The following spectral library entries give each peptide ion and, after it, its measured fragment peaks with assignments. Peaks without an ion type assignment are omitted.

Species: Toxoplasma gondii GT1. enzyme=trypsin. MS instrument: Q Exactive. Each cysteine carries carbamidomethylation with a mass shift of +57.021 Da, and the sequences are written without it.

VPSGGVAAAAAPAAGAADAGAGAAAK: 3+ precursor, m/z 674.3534
141.103	21	int(AP-28)
169.097	36	int(AP)
200.103	8	int(AAG)
218.150	10	y2
240.135	37	int(AAP)
271.140	9	int(AAGA)
285.154	8	int(GGVA)
289.187	12	y3
297.156	29	int(PAAG)
311.171	6	int(AAAP)
315.129	5	int(GAAD)
360.221	6	y4
368.195	11	int(PAAGA)
398.202	13	b5
417.246	17	y5
469.238	9	int(PSGGVA)
488.279	14	y6
545.305	41	y7
585.296	30	y15^2
616.347	36	y8
639.344	18	b8
683.347	6	y18-17^2
710.383	34	b9
731.366	48	y9
781.422	49	b10
802.406	54	y10
834.446	5	b11-18
852.457	100	b11
873.442	23	y11
930.464	71	y12
1001.503	35	y13
1020.548	8	b13
1072.541	19	y14
1169.582	16	y15
Estimated confidence: 0.98

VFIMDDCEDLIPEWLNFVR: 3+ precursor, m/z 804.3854
175.119	9	y1
199.107	11	int(PE-28)
219.149	5	a2
227.102	18	int(PE)
247.143	13	b2
360.228	10	b3
413.181	7	int(PEW)
530.784	18	y8^2
535.300	5	y4
648.381	10	y5
834.463	35	y6
963.493	12	y7
1060.557	100	y8
1125.421	16	b9
Estimated confidence: 0.99

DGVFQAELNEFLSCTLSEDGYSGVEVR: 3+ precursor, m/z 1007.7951
272.123	29	b3
274.188	33	y2
276.134	15	int(FQ)
349.119	6	int(SCT)
403.230	30	y3
504.245	7	int(LNEF)
559.320	25	y5
601.263	9	b6-17
618.289	10	b6
646.351	58	y6
729.324	8	b7-18
747.325	7	b7
809.411	18	y7
860.413	16	b8
866.432	75	y8
981.465	64	y9
1092.511	11	y10-18
1103.498	27	b10
1110.507	41	y10
1179.536	9	y11-18
1197.537	100	y11
1250.560	22	b11
1310.623	21	y12
1411.649	20	y13
1658.705	11	y15
Estimated confidence: 0.99

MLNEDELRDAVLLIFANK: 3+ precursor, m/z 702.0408
147.113	10	y1
199.181	8	int(LL-28)
217.137	100	a2
227.175	7	int(LL)
244.129	8	y2-17
245.132	17	b2
261.156	30	y2
315.165	6	y3-17
332.193	22	y3
359.172	5	b3
462.233	5	y4-17
479.260	34	y4
558.750	7	b9^2
592.343	24	y5
686.919	5	y12^2
705.430	20	y6
751.433	6	y13^2
808.950	8	y14^2
818.517	13	y7
873.474	11	y15^2
921.982	5	y16-17^2
922.488	9	b16^2
930.494	55	y16^2
987.039	18	y17^2
1187.524	9	b10
1286.595	14	b11
Estimated confidence: 0.99

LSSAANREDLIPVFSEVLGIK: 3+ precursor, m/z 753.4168
169.133	47	int(PV-28)
173.128	10	a2
183.113	6	b2-18
197.128	25	int(PV)
201.123	13	b2
229.118	5	int(DL)
260.194	5	y2
317.217	10	y3
344.199	5	int(PVF)
430.302	14	y4
472.721	6	b9^2
529.370	10	y5
544.818	26	y10^2
560.268	11	int(PVFSE)
659.334	13	int(PVFSEV)
745.446	27	y7
892.510	75	y8
944.440	75	b9
991.587	17	y9
1039.518	4	b10-18
1057.524	100	b10
1088.630	97	y10
1142.613	31	a11
1170.609	77	b11
Estimated confidence: 0.99